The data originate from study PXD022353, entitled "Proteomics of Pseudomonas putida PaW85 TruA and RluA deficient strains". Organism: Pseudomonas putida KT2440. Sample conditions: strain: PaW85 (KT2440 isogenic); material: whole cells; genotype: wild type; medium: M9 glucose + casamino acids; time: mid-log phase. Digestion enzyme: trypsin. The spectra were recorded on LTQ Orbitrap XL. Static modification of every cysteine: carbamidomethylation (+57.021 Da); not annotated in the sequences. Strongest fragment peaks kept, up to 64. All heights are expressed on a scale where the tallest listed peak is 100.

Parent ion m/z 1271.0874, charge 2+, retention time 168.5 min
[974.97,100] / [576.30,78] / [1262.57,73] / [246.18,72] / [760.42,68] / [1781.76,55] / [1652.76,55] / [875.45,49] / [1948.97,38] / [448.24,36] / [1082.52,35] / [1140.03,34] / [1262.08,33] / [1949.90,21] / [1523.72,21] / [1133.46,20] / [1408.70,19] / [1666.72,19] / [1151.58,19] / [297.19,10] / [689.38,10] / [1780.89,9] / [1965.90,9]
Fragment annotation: y2 +VK (246.18); y4 +SD (448.24); y5 +Q (576.30); y6 +I (689.38); y7 +A (760.42); y8 +D (875.45); y10 +YI (1151.58); y12 +QE (1408.70); y13 +D (1523.72); y14 +E (1652.76); y15 +K (1780.89); y17 +PA (1948.97); y17²⁺ (974.97); y19²⁺ +TN (1082.52); y20²⁺ +D (1140.03); b10 (1133.46); b14 (1666.72); b15 +D (1781.76); b17 +AI (1965.90); p-H2O²⁺ (1262.08); p-NH3²⁺ (1262.57); int(PAK) (297.19)
Call: FDDTNPAKEDQEYIDAIQSDVK
Probability: 99%
Modified residues: none; Calculated monoisotopic mass: 2540.1555 Da; Precursor error: +1.9 ppm; Share of listed intensity explained: 98%; Cleavages seen: 14 of 21; Source protein: Glutamine--tRNA ligase (glnS, Q88IU5); Stretches of unproven order: F1-D2, T4-N5, P6-A7, Q11-E12, Y13-I14, S19-D20, V21-K22